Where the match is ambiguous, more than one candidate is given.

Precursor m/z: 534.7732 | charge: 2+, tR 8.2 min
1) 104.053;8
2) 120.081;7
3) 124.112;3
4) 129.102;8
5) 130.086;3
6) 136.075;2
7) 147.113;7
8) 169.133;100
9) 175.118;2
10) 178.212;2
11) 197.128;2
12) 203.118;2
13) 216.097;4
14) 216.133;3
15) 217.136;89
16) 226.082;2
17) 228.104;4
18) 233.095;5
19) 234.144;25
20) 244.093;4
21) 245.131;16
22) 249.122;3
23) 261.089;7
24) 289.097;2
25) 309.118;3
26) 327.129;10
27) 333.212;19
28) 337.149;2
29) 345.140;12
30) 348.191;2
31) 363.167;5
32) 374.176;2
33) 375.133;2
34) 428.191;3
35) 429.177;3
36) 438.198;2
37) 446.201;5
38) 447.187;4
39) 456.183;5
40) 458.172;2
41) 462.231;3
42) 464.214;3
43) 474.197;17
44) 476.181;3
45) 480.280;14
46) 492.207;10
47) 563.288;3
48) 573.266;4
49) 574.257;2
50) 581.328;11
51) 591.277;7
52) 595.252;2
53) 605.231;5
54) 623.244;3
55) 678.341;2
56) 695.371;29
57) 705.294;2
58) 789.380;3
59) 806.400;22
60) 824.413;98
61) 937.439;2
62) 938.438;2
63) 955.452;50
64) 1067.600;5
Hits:
#1 LMENTFVSK (high)
Mods: none
Elemental formula: C47H77N11O15S
Mass error: -0.3 ppm
Explained intensity: 71%
Cleavages seen: 8 of 8
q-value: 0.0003
Order taken from the database: none
Peak identities: [(147.113, "y1"), (234.144, "y2"), (333.212, "y3"), (480.280, "y4"), (581.328, "y5"), (695.371, "y6"), (348.191, "y6^2"), (824.413, "y7"), (955.452, "y8"), (245.131, "b2"), (374.176, "b3"), (129.102, "y1-H2O"), (130.086, "y1-NH3"), (216.133, "y2-H2O"), (678.341, "y6-NH3"), (806.400, "y7-H2O"), (937.439, "y8-H2O"), (217.136, "a2"), (216.097, "internal NT"), (226.082, "internal EN-H2O"), (233.095, "internal ME-CO"), (244.093, "internal EN"), (249.122, "internal TF"), (261.089, "internal ME"), (327.129, "internal ENT-H2O"), (345.140, "internal ENT"), (363.167, "internal NTF"), (375.133, "internal MEN"), (462.231, "internal NTFV"), (476.181, "internal MENT"), (492.207, "internal ENTF"), (104.053, "immonium M"), (120.081, "immonium F"), (938.438, "y8-H2O 13C")]

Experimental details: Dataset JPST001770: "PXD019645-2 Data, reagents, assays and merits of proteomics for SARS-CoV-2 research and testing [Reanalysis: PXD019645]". Proteolytic enzyme: trypsin. Instrument = Orbitrap Fusion Lumos.